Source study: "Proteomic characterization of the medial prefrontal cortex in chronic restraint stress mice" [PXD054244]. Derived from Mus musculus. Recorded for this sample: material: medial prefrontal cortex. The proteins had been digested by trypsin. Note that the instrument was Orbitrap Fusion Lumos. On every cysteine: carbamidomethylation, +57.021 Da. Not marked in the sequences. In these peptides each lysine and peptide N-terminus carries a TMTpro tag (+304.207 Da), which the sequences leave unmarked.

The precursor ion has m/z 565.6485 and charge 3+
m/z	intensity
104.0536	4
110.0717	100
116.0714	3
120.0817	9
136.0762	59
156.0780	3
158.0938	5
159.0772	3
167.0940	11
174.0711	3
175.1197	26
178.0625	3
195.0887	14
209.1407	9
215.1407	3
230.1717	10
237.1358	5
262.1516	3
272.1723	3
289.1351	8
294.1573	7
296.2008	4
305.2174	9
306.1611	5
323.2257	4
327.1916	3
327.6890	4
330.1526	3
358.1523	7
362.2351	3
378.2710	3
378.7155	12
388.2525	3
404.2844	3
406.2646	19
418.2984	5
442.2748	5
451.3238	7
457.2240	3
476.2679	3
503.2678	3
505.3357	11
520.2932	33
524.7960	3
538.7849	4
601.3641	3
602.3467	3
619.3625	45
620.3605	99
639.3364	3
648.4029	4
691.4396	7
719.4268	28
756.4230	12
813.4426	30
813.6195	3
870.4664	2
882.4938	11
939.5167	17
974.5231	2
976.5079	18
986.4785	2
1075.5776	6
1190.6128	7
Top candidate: TVDVYGHVTLMR [99%]
Modifications: only the fixed ones; Elemental formula: C69[13C]7H124N18[15N]2O21S; Backbone bonds with an ion: 10 of 11; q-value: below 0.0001; From protein: Receptor-type tyrosine-protein phosphatase S (Ptprs, B0V2N1); Protein positions: 1573-1584; Organism: Mus musculus
Ion assignments:
104.0536: imm. M
110.0717: imm. H
136.0762: imm. Y
158.0938: y1-NH3
167.0940: internal-GH-CO
175.1197: y1
195.0887: internal-GH
209.1407: internal-HV-CO
215.1407: internal-TL
237.1358: internal-HV
289.1351: y2-NH3
294.1573: internal-GHV
305.2174: tag ion
306.1611: y2
358.1523: internal-YGH
378.2710: a1
378.7155: y6²⁺
406.2646: b1
457.2240: internal-VYGH
503.2678: y4-NH3
505.3357: b2
520.2932: y4
602.3467: b3-H2O
619.3625: y5
620.3605: b3
691.4396: a4
719.4268: b4
756.4230: y6
813.4426: y7
882.4938: b5
939.5167: b6
976.5079: y8
1075.5776: y9
1190.6128: y10